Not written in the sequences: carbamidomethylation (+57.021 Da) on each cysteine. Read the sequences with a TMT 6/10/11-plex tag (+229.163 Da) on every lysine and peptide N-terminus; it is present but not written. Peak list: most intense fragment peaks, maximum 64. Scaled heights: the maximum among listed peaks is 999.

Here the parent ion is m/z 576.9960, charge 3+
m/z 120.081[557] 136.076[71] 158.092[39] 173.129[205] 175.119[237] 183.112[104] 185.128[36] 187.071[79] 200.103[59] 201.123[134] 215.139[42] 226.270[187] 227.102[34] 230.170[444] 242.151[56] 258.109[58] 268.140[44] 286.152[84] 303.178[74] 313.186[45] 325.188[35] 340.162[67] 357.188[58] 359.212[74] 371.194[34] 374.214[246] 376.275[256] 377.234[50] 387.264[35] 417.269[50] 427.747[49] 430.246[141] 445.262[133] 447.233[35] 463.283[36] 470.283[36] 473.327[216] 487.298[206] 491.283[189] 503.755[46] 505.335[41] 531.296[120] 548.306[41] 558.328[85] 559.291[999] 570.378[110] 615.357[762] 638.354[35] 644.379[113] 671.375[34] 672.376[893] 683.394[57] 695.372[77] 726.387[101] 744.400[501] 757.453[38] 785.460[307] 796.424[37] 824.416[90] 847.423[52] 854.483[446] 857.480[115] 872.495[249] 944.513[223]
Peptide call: EAEILSLEGAIAQR
Probability correct: 99%
PTMs: only the fixed ones
Molecular formula: C72[13C]4H130N19[15N]O25
Calculated monoisotopic mass: 1727.9621 Da
Error: +2.4 ppm
Bond coverage: 12 of 13
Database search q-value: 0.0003
From protein: E3 ubiquitin-protein ligase TRIM56 (TRIM56, Q9BRZ2)
Residues: 318-331
Species: Homo sapiens
Neutral mass: 1727.966 Da
Order not shown by the fragments: G9-A10
Fragment ions: 158.092 [y1-NH3+] | 173.129 [int LS-CO] | 175.119 [y1+] | 183.112 [int LS-H2O] | 185.128 [int AI] | 187.071 [int EG] | 200.103 [int AQ] | 201.123 [int LS] | 230.170 [intact tag] | 242.151 [int GAI] | 258.109 [int EGA] | 286.152 [y2-NH3+] | 303.178 [y2+] | 313.186 [int IAQ] | 357.188 [y3-NH3+] | 359.212 [b1+] | 371.194 [int LEGA] | 374.214 [y3+] | 430.246 [b2+] | 487.298 [y4+] | 531.296 [a3+] | 559.291 [b3+] | 615.357 [y6+] | 644.379 [a4+] | 672.376 [b4+] | 726.387 [y7-H2O+] | 744.400 [y7+] | 785.460 [b5+] | 854.483 [b6-H2O+] | 857.480 [y8+] | 872.495 [b6+] | 944.513 [y9+]

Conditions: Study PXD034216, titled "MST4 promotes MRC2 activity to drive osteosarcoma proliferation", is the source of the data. In terms of species, the sample is from Homo sapiens. Proteolysis was carried out with trypsin. Run on Orbitrap Fusion, fragmented with HCD.